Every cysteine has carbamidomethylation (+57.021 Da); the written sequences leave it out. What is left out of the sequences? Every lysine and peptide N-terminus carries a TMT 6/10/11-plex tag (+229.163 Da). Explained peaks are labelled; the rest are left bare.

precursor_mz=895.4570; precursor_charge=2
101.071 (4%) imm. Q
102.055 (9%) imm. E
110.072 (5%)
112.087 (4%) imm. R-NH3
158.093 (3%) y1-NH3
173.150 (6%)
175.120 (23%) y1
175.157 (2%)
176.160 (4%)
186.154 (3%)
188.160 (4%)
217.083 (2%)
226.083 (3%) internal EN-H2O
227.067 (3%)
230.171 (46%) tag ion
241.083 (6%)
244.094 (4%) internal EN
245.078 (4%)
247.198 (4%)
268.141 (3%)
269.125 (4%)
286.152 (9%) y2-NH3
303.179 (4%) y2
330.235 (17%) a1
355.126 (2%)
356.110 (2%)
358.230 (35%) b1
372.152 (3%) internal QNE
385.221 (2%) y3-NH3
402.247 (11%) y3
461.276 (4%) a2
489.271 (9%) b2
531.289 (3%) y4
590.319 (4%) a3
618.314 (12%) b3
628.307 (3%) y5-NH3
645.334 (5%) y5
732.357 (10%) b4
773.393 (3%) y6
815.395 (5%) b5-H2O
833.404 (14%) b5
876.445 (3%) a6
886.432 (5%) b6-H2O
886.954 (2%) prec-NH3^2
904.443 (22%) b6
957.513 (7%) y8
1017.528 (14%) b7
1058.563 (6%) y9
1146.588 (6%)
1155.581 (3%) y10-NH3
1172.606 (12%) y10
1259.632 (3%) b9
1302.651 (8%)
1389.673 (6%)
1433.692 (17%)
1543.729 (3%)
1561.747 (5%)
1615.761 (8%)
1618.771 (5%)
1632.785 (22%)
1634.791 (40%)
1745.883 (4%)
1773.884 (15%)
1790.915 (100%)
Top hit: QMENTALQNEVQR
ID confidence: 0.99
Elemental formula: C70[13C]4H125N22[15N]O26S; Calculated mass: 1788.8991 Da; Explained intensity: 52%; Cleavages seen: 12 of 12; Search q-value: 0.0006; Precursor neutral mass: 1788.899 Da

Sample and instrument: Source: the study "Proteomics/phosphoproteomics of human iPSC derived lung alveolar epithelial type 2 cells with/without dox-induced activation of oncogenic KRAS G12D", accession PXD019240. Species of origin: Homo sapiens. Conditions of this sample: strain: iPSC line with NKX2-1 GFP and SFTPC tdTomato reporters; material: iPSC-derived alveolar epithelial type 2 cells; genotype: doxycycline-inducible KRAS G12D in AAVS1; extract: whole proteome; tmt mix: doxycycline vs vehicle. Proteins were digested with trypsin. Instrument for these spectra: Q Exactive HF-X. Note that fragments of known charge are reported as if singly charged.